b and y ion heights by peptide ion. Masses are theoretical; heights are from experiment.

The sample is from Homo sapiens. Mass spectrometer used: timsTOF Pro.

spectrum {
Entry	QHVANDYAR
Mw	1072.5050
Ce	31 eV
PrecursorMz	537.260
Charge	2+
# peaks
638.289, 9999 (y5)
524.246, 8437 (y4)
808.395, 8437 (y7)
409.219, 7914 (y3)
945.454, 7602 (y8)
709.326, 3645 (y6)
}

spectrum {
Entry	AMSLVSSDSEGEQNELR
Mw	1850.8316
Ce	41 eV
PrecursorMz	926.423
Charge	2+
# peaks
290.117, 9999 (b3)
403.201, 6489 (b4)
203.085, 6347 (b2)
1263.545, 6010 (y11)
502.269, 5912 (b5)
1350.577, 5864 (y12)
1176.513, 5527 (y10)
845.411, 5239 (y7)
531.289, 5146 (y4)
589.301, 4855 (b6)
974.454, 4663 (y8)
659.347, 4038 (y5)
788.390, 2307 (y6)
1061.486, 2307 (y9)
}

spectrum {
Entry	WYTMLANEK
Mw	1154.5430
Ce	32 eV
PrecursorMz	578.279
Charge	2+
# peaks
1009.445, 9999 (b8)
461.235, 9237 (y4)
806.408, 9047 (y7)
390.198, 8378 (y3)
969.471, 8188 (y8)
574.320, 8095 (y5)
705.360, 5429 (y6)
276.155, 2190 (y2)
}

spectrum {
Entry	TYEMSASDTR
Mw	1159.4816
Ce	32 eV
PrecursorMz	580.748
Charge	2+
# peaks
896.378, 9999 (y8)
549.263, 7157 (y5)
276.167, 6010 (y2)
265.118, 5463 (b2)
767.335, 5356 (y7)
394.161, 5029 (b3)
636.295, 4152 (y6)
}

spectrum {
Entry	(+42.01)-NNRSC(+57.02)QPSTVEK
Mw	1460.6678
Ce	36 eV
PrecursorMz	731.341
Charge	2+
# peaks
375.224, 9999 (y3)
563.304, 9857 (y5)
986.411, 7236 (b8)
276.155, 6806 (y2)
899.379, 6030 (b7)
476.271, 5956 (y4)
1186.527, 5956 (b10)
1087.458, 4255 (b9)
1315.570, 3689 (b11)
}

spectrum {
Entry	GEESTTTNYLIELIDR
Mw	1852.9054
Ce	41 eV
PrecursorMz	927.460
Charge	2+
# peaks
403.230, 9999 (y3)
706.289, 9135 (b7)
1451.774, 8749 (y12)
504.194, 8559 (b5)
516.314, 7690 (y4)
871.525, 7690 (y7)
605.241, 7402 (b6)
645.357, 6728 (y5)
1034.588, 6249 (y8)
1148.631, 5864 (y9)
403.146, 5000 (b4)
820.332, 5000 (b8)
1338.606, 4614 (b12)
758.441, 4423 (y6)
1249.679, 865 (y10)
}

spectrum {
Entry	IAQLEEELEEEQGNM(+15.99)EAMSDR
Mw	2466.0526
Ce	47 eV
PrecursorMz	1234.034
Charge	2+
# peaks
684.356, 9999 (b6)
555.314, 7939 (b5)
708.298, 7558 (y6)
377.178, 7021 (y3)
508.218, 6562 (y4)
1441.669, 5649 (b12)
926.483, 5112 (b8)
813.399, 4960 (b7)
290.146, 4809 (y2)
1055.526, 4426 (b9)
1541.584, 4274 (y13)
1283.499, 3816 (y11)
1154.457, 3664 (y10)
1184.568, 3510 (b10)
1412.542, 3054 (y12)
1026.398, 2213 (y9)
579.255, 1832 (y5)
}

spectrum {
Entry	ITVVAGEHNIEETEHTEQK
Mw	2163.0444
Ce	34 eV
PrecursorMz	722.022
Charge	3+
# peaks
945.447, 9999 (b17++)
413.276, 8876 (b4)
646.828, 8368 (b12++)
747.845, 7582 (y12++)
876.395, 7192 (y15++)
1025.987, 7192 (y18++)
840.877, 5732 (y14++)
314.207, 5283 (b3)
925.929, 4606 (y16++)
975.464, 4606 (y17++)
622.294, 4101 (y10++)
1001.453, 4045 (y8)
771.363, 3596 (y6)
642.321, 3315 (y5)
1130.496, 562 (y9)
}

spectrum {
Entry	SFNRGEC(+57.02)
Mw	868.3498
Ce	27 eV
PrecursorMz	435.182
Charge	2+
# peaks
635.257, 9999 (y5)
505.252, 5019 (b4)
691.316, 3161 (b6)
521.214, 2688 (y4)
562.273, 2688 (b5)
782.325, 395 (y6)
}

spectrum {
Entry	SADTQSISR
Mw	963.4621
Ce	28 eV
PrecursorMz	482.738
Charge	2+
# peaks
691.373, 9999 (y6)
462.267, 8022 (y4)
375.151, 5781 (b4)
590.326, 4113 (y5)
274.103, 4011 (b3)
375.235, 3542 (y3)
806.400, 2500 (y7)
877.437, 2447 (y8)
}

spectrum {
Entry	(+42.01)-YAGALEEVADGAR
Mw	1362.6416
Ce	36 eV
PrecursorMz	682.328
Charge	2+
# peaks
717.353, 9999 (y7)
959.479, 6879 (y9)
405.177, 5600 (b4)
875.415, 5532 (b8)
846.395, 4751 (y8)
1189.537, 4113 (b12)
518.261, 4043 (b5)
}

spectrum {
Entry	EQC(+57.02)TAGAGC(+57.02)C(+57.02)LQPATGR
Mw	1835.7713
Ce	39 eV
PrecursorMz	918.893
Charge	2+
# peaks
333.188, 9999 (y3)
629.337, 6894 (y6)
519.187, 6205 (b4)
718.282, 6205 (b7)
1336.508, 6205 (b12)
902.451, 6035 (y8)
590.224, 5688 (b5)
1318.599, 5688 (y13)
501.278, 5517 (y5)
1247.562, 5170 (y12)
1119.503, 5000 (y10)
742.421, 3535 (y7)
647.245, 2413 (b6)
}